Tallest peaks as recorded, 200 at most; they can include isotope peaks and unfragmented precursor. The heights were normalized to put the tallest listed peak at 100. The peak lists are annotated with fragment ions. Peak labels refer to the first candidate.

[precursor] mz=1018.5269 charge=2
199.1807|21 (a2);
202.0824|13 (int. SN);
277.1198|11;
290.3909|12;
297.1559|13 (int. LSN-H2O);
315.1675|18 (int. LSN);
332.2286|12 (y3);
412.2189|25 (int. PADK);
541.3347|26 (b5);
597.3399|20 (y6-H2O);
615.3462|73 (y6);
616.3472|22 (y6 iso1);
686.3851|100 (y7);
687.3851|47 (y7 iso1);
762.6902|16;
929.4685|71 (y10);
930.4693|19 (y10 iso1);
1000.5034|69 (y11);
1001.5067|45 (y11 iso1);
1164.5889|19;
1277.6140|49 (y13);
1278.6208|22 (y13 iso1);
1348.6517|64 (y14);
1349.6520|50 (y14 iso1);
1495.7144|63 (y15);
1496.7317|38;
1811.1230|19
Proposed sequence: LLSNLFANYAGADAPADKGK (prob. 0.90)
PTMs: none
Mass error: +0.9 ppm
Cleavages seen: 8 of 19
Protein: Myosin-7 (Myh7, Q91Z83)
Taxon: Mus musculus
Stretches of unproven order: L1-L5, N8-Y9, G11-D13, P15-D17, K18-K20

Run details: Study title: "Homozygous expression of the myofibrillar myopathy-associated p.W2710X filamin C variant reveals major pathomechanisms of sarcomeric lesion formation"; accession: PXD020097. Sample origin: Mus musculus. Digestion enzyme: trypsin. MS/MS acquired on Q Exactive.